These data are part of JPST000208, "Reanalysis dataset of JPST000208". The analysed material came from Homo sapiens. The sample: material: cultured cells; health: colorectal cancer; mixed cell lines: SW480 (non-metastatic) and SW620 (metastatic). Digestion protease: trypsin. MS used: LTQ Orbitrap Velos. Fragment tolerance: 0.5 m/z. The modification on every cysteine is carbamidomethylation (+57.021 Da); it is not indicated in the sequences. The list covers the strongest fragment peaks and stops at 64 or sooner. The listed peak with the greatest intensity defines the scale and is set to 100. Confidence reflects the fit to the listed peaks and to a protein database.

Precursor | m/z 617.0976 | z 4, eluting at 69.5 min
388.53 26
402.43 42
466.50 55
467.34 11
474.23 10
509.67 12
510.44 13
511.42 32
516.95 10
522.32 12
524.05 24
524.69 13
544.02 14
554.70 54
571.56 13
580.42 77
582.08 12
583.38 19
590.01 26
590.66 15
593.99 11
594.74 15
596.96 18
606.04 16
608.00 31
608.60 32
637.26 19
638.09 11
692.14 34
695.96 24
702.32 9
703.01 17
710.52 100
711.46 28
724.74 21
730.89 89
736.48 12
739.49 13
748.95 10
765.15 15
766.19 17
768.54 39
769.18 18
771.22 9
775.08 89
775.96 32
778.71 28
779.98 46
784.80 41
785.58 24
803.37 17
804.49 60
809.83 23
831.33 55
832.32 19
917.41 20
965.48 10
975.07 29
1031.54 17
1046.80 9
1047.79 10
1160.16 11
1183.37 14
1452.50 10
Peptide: LYNKDAVIEFLLDKSAEKALGK [0.99]
Modified residues: none
Elemental formula: C113H185N27O34
Bond coverage: 11 of 21
Source protein: Replication termination factor 2 (RTF2, Q9BY42)
Location: 56-77
Protein's organism: Homo sapiens
Order not fixed by the main ion series: N3-V7, L12-D13, S15-A16, E17-G21
Fragment assignments:
y8: 803.37
y9++: 466.50
y11++: 580.42
y12++: 637.26
y13+++: 474.23
y14++: 775.08
y15++: 831.33
y15+++: 554.70
y20+++: 730.89
y21+++: 784.80
b7: 804.49
b8: 917.41
b16+++: 608.00
b21++: 1160.16
b9++ or y10++: 524.05
y13++ or b12++: 710.52
y10 or b9: 1046.80